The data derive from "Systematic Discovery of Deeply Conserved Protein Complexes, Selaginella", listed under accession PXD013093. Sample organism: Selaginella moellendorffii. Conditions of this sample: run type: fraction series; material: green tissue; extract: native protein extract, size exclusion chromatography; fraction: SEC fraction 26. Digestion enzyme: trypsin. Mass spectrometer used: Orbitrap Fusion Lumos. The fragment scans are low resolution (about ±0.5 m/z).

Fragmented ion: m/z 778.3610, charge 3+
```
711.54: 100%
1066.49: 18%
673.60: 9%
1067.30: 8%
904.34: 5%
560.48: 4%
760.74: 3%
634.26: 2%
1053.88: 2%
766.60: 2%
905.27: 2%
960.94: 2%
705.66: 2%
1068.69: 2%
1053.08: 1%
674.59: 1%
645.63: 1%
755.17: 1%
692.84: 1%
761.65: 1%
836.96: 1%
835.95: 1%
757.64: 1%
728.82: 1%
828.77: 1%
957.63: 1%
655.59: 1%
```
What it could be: {"AMPNIFM[Oxidation]FRPADGNETAGSYK": "probable"}
Formula: C102H153N27O32S2
Bond coverage: 2 of 20
Neutral mass: 2332.061 Da
Order not fixed by the main ion series: A1-M2, P3-I5, F6-K21
Ion assignments:
1066.49	y19++
904.34	y16++